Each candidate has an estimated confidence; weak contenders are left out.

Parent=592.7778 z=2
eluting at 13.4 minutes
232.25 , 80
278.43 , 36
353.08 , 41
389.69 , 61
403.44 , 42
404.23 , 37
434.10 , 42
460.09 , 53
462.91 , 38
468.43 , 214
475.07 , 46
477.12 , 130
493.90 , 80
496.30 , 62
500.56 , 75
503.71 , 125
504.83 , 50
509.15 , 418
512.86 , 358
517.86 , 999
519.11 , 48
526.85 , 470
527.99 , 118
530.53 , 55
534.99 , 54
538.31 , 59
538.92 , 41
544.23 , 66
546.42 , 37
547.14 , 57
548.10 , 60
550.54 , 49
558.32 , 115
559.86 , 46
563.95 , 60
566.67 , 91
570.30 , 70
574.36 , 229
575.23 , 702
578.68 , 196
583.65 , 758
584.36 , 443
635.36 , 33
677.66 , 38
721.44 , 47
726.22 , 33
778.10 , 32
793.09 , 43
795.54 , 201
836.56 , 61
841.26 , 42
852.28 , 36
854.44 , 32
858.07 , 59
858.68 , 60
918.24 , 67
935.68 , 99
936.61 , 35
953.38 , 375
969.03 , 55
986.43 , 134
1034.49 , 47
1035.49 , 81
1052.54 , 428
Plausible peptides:
1) VVQHNGC[Carbamidomethyl]GTVN 99%
Modified residues: carbamidomethylation on C7 | Formula: C47H77N17O17S | Theoretical neutral mass: 1183.5404 Da | Cleavages seen: 6 of 10 | Precursor neutral mass: 1183.541 Da | Peptide ends: one end was not made by the enzyme | Stretches of unproven order: Q3-H4, N5-G6, G8-T9
Explained peaks:
232.25 , 80 [y2]
278.43 , 36 [none]
353.08 , 41 [none]
389.69 , 61 [none]
403.44 , 42 [none]
404.23 , 37 [none]
434.10 , 42 [none]
460.09 , 53 [none]
462.91 , 38 [none]
468.43 , 214 [none]
475.07 , 46 [none]
477.12 , 130 [none]
493.90 , 80 [none]
496.30 , 62 [none]
500.56 , 75 [none]
503.71 , 125 [none]
504.83 , 50 [none]
509.15 , 418 [none]
512.86 , 358 [none]
517.86 , 999 [none]
519.11 , 48 [none]
526.85 , 470 [b10++]
527.99 , 118 [none]
530.53 , 55 [none]
534.99 , 54 [none]
538.31 , 59 [none]
538.92 , 41 [none]
544.23 , 66 [none]
546.42 , 37 [none]
547.14 , 57 [none]
548.10 , 60 [none]
550.54 , 49 [none]
558.32 , 115 [none]
559.86 , 46 [none]
563.95 , 60 [none]
566.67 , 91 [none]
570.30 , 70 [none]
574.36 , 229 [none]
575.23 , 702 [none]
578.68 , 196 [none]
583.65 , 758 [parent-H2O++]
584.36 , 443 [none]
635.36 , 33 [b6]
677.66 , 38 [none]
721.44 , 47 [y7]
726.22 , 33 [none]
778.10 , 32 [none]
793.09 , 43 [none]
795.54 , 201 [b7]
836.56 , 61 [none]
841.26 , 42 [none]
852.28 , 36 [none]
854.44 , 32 [none]
858.07 , 59 [none]
858.68 , 60 [none]
918.24 , 67 [none]
935.68 , 99 [b9-H2O]
936.61 , 35 [none]
953.38 , 375 [b9]
969.03 , 55 [none]
986.43 , 134 [y9]
1034.49 , 47 [b10-H2O]
1035.49 , 81 [b10-NH3]
1052.54 , 428 [b10]

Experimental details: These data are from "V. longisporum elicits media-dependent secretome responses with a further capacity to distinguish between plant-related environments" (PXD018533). Species: Verticillium longisporum. Recorded for this sample: strain: Vl43; material: culture supernatant (exoproteome); medium: simulated xylem medium; time: 4 days in test medium after 4 days pre-culture. Proteins were cut into peptides with trypsin. The instrument in this experiment was LTQ Orbitrap Velos; ions were fragmented by CID. Fragments were measured at unit resolution, so match them within 0.5 m/z.